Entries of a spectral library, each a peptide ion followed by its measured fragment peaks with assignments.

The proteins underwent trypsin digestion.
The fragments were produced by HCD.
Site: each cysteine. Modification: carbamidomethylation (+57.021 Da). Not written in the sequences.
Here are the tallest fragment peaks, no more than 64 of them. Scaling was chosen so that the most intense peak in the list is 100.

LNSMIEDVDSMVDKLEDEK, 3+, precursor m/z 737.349
171.113	22	?
173.129	87	?
175.120	29	?
177.102	28	?
183.113	52	?
183.150	40	?
185.129	21	?
187.145	30	?
191.085	32	?
197.129	21	?
201.124	56	?
211.108	39	b2-NH3
215.139	38	?
217.135	32	?
219.080	35	?
227.103	23	?
228.135	100	b2
240.135	30	?
243.134	40	?
245.129	44	?
258.146	57	y2-H2O
262.139	25	?
274.102	17	?
276.155	40	y2
297.156	45	b3-H2O
298.140	25	b3-NH3
315.167	58	b3
347.544	17	?
353.181	59	?
357.178	49	?
358.163	48	int IED
361.210	27	?
470.256	20	?
474.290	26	?
558.216	23	?
597.295	26	y10^2
609.340	18	?
633.321	33	y5
728.373	23	?
741.425	21	?
761.408	48	y6
761.635	20	?
779.369	21	?
799.346	23	?
812.431	22	?
826.372	52	y14^2
827.387	34	?
830.464	47	?
864.438	24	?
876.428	35	y7
877.419	28	?
887.411	21	?
912.390	23	?
943.547	34	?
950.495	30	?
975.503	39	y8
992.448	27	?
1033.454	25	?
1107.550	24	?
1155.542	23	?
1193.583	31	y10
1308.601	41	y11
1407.671	26	y12
1408.656	33	?
How sure: secure

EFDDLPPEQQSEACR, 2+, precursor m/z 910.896
126.055	3	?
129.103	3	?
133.503	4	?
136.076	4	?
147.113	3	?
175.119	5	y1
199.107	2	int PE-CO
201.123	3	?
226.118	11	?
227.103	3	int PE
231.062	5	int DD
231.114	12	?
237.124	9	?
249.124	7	a2
259.108	6	b2-H2O
261.154	3	?
265.119	5	?
277.118	5	b2
317.186	3	?
324.156	4	int PPE
338.147	9	?
344.145	4	int DDL
348.158	2	?
355.162	12	int PEQ
366.167	3	?
374.135	11	b3-H2O
374.214	3	?
375.143	2	?
378.129	6	int FDD
406.187	5	y3
435.202	3	?
443.157	7	?
457.254	3	?
460.212	3	?
461.168	6	?
471.154	3	?
489.163	8	b4-H2O
502.229	4	?
507.174	8	b4
552.741	9	y9^2
580.275	4	int PPEQQ
592.263	5	y10-H2O^2
601.268	100	y10^2
601.367	3	?
622.263	5	y5
708.301	8	?
750.328	4	y6
812.443	4	?
878.386	6	y7
879.375	5	?
899.467	3	?
956.492	12	?
1027.531	14	?
1036.440	4	?
1074.498	3	?
1104.475	26	y9
1184.512	5	y10-NH3
1190.584	10	?
1201.527	93	y10
1201.796	4	?
1323.560	6	?
1337.661	8	?
1454.585	4	?
1466.706	5	?
How sure: secure

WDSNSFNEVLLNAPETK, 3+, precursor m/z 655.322
136.076	21	?
147.113	12	y1
159.092	32	immonium W
173.129	30	?
175.119	23	?
183.114	8	?
183.150	9	?
199.108	7	int PE-CO
199.181	21	int LL-CO
201.124	19	?
202.084	7	int SN
216.099	8	int NE-CO
217.136	10	?
226.083	9	int NE-H2O
227.103	14	int PE
227.176	10	int LL
228.135	15	int LN
230.150	7	y2-H2O
244.092	17	int NE
248.161	36	y2
279.134	29	?
285.088	10	?
301.188	12	?
302.114	7	b2
328.149	15	int PET
341.219	9	int LLN
343.161	7	int NEV
359.191	8	y3-H2O
359.238	6	?
438.236	8	?
456.246	8	y4-H2O
474.257	100	y4
482.177	11	?
490.691	8	?
517.310	24	?
545.293	35	y5
555.183	6	?
566.297	10	?
573.198	6	b5-NH3
590.221	8	b5
630.395	8	?
642.313	11	y6-NH3
653.327	14	?
659.337	60	y6
670.309	6	?
744.443	14	?
755.397	8	y7-NH3
772.419	54	y7
835.404	8	?
839.405	9	?
841.452	8	?
858.483	25	?
885.507	52	y8
887.496	8	?
954.438	11	?
963.340	14	b8-NH3
980.372	16	b8
981.388	6	?
984.580	11	y9
1078.518	22	?
1079.520	31	?
1103.550	8	?
1110.585	7	?
1164.564	7	?
How sure: secure

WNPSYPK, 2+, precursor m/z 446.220
70.066	51	immonium P
72.082	52	?
74.061	9	?
84.045	11	?
84.082	23	immonium K-NH3
86.097	75	?
87.056	6	immonium N
91.058	11	?
102.056	10	?
104.053	19	?
110.072	9	?
115.087	11	?
120.081	13	?
129.102	35	y1-H2O
130.065	33	?
130.087	14	y1-NH3
132.081	16	?
133.043	16	?
136.076	36	immonium Y
147.113	28	y1
157.097	7	?
159.077	11	?
159.092	100	immonium W
167.056	6	?
167.082	19	?
170.060	51	?
172.116	9	?
173.129	41	?
175.119	21	?
183.113	7	?
185.092	14	?
187.087	11	?
187.106	6	?
201.102	7	?
201.123	11	?
202.082	9	?
212.103	6	?
214.098	50	?
217.137	27	?
221.128	6	?
226.155	15	y2-H2O
239.082	6	?
244.166	73	y2
246.127	8	?
270.145	6	?
281.125	7	?
284.103	47	b2-NH3
296.159	7	y5^2
301.130	7	b2
330.146	11	int PSY-H2O
348.156	7	int PSY
359.028	12	?
360.029	12	?
361.026	6	?
377.197	7	?
407.230	14	y3
476.264	12	?
494.261	7	y4
589.351	8	?
591.313	41	y5
632.348	7	?
645.358	11	?
689.367	19	?
705.352	8	y6
How sure: probable